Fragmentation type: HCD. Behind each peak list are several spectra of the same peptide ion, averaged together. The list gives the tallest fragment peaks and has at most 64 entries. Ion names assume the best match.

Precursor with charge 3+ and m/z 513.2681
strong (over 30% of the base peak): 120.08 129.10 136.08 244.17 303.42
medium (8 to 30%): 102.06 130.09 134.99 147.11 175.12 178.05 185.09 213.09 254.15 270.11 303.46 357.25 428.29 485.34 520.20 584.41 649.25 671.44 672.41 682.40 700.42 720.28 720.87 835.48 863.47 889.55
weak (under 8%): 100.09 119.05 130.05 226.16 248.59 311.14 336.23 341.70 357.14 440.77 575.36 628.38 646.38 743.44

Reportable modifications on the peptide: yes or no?
No.

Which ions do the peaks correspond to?
- 147.11: y1 +K
- 244.17: y2 +P
- 357.25: y3 +I
- 485.34: y4 +K
- 584.41: y5 +V
- 671.44: y6 +S
- 336.23: y6++
- 889.55: y8 +AF
- 720.87: y13++
- 213.09: b2 +PD
- 270.11: b3 +G
- 357.14: b4 +S
- 520.20: b5 +Y
- 649.25: b6 +E
- 720.28: b7 +A
- 129.10: y1-H2O
- 130.09: y1-NH3
- 226.16: y2-H2O
- 185.09: a2
- 428.29: int. SVKI
- 102.06: E immonium
- 120.08: F immonium
- 136.08: Y immonium

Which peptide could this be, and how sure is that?
PDGSYEAFSVKIPK
Posterior probability: 99%

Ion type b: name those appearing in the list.
b2, b3, b4, b5, b6 and b7.

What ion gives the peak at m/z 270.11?
Peak m/z 270.11 -> b3: the first 3 residues (PDG), charge 1+.

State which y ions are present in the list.
y1, y2, y3, y4, y5, y6, y8 and y13.